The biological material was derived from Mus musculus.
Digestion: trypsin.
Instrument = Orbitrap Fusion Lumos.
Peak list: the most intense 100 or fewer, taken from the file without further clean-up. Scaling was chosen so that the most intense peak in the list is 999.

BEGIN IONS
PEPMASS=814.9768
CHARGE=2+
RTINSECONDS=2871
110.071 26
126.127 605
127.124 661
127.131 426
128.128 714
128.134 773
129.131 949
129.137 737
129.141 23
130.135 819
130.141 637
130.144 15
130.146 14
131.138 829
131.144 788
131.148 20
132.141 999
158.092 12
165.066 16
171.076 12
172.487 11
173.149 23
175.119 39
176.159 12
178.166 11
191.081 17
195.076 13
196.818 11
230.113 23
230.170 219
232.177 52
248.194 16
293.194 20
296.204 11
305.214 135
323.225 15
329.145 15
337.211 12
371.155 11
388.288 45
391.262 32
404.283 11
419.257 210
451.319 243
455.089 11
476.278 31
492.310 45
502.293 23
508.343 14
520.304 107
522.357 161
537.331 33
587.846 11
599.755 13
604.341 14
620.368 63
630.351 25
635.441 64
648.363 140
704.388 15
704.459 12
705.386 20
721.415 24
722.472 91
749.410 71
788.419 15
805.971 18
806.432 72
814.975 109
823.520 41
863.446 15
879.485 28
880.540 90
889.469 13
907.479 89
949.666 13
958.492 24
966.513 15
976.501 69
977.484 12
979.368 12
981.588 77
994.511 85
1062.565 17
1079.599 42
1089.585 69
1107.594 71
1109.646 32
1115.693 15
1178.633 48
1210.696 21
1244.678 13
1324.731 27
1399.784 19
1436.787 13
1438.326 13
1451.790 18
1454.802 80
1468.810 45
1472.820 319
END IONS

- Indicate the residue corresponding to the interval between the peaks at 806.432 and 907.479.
  The gap amounts to 101.047; the matching residue is threonine (T) at residue mass 101.048.

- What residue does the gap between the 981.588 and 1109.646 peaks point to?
  A gap of 128.058 fits glutamine (Q), residue mass 128.059.

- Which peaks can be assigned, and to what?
  y(1) +K(tmtpro) at 451.319; y(2) +A at 522.357; y(3) +L at 635.441; y(4) +S at 722.472; y(5) +T at 823.520; y(6) +G at 880.540; y(7) +T at 981.588; y(8) +Q at 1109.646; y(9) +T at 1210.696; b(1) +(tmtpro)-N at 419.257; b(2) +T at 520.304; b(3) +Q at 648.363; b(4) +T at 749.410; b(5) +G at 806.432; b(6) +T at 907.479; b(7) +S at 994.511; b(8) +L at 1107.594; b(9) +A at 1178.633; y(4)-H2O at 704.459; b(2)-H2O at 502.293; b(3)-H2O at 630.351; b(5)-H2O at 788.419; b(6)-H2O at 889.469; b(7)-H2O at 976.501; b(7)-NH3 at 977.484; b(8)-H2O at 1089.585; a(1) at 391.262; a(2) at 492.310; a(3) at 620.368; a(4) at 721.415; a(6) at 879.485; a(7) at 966.513; a(8) at 1079.599; precursor-H2O++ at 805.971; precursor++ at 814.975; internal-TQ at 230.113; intact tag at 305.214; reporter at 126.127; reporter at 127.124; reporter at 127.131; reporter at 128.128; reporter at 128.134; reporter at 129.131; reporter at 129.137; reporter at 129.141; reporter at 130.135; reporter at 130.141; reporter at 130.144; reporter at 130.146; reporter at 131.138; reporter at 131.144; reporter at 131.148; reporter at 132.141

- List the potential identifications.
  (tmtpro)-NTQTGTSLAK(tmtpro) [almost certain]

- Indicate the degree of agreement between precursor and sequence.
  By calculation the m/z is 814.9768, which means an error of 0.0 ppm.

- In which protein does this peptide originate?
  tRNA methyltransferase 10 homolog C (Trmt10c, Q3UFY8), residues 311 to 320.